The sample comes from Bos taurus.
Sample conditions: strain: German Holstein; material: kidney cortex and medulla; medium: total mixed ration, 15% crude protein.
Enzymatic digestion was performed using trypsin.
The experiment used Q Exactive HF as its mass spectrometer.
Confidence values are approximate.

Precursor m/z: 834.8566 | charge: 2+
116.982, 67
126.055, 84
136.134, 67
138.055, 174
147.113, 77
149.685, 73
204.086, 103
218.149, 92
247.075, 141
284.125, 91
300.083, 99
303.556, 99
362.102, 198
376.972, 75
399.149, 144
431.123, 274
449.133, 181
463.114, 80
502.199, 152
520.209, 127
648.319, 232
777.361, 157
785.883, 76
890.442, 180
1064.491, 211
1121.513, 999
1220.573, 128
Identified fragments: y10 = 1121.513; b4-H2O = 431.123; y6 = 648.319; y9 = 1064.491; b3 = 362.102; b4 = 449.133; y8 = 890.442; y7 = 777.361; b2 = 247.075; y11 = 1220.573; y2 = 218.149; y1 = 147.113
Leading candidate: MDDSVGC(pam)LETAEEAK
Est. probability: 0.99
PTMs: propionamide on C7 | Formula: C66H109N17O29S2 | Precursor error: -1.9 ppm | Matched intensity: 66% | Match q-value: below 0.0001 | Precursor neutral mass: 1667.699 Da